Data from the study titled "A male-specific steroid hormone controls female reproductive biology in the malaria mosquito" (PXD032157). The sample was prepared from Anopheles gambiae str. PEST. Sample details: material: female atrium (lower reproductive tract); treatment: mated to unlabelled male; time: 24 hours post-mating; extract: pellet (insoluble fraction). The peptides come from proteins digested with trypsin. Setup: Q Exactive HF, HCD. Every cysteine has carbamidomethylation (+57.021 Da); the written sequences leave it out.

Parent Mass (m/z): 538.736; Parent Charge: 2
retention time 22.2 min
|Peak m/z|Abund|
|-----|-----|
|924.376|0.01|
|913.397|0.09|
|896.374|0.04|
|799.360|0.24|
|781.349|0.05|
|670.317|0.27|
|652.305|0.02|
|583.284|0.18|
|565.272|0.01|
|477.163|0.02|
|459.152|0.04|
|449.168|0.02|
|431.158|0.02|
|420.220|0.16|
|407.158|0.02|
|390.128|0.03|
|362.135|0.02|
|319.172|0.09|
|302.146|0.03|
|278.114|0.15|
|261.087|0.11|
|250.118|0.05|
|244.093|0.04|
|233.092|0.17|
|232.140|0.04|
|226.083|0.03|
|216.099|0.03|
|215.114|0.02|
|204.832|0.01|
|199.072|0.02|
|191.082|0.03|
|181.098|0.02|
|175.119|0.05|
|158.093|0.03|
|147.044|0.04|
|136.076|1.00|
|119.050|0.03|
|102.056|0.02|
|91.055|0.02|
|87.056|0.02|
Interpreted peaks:
175.12  y1 +R
232.14  y2 +G
319.17  y3 +S
420.22  y4 +T
583.28  y5 +Y
670.32  y6 +S
799.36  y7 +E
913.40  y8 +N
278.11  b2 +YN
407.16  b3 +E
158.09  y1-NH3
215.11  y2-NH3
302.15  y3-NH3
565.27  y5-H2O
652.31  y6-H2O
781.35  y7-H2O
896.37  y8-NH3
261.09  b2-NH3
390.13  b3-NH3
477.16  b4-NH3
250.12  a2
216.10  NE-CO internal
226.08  NE-H2O internal
244.09  NE internal
87.06  immonium N
102.06  immonium E
136.08  immonium Y
Hits:
  YNESYTSGR [near certain, 99%]
PTMs: none; Calculated monoisotopic mass: 1075.4571 Da; Share of listed intensity explained: 86%; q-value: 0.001; Protein match: Cytosol aminopeptidase (1281173, Q7PYI2); Protein positions: 68-76; Protein's organism: Anopheles gambiae; Precursor neutral mass: 1075.457 Da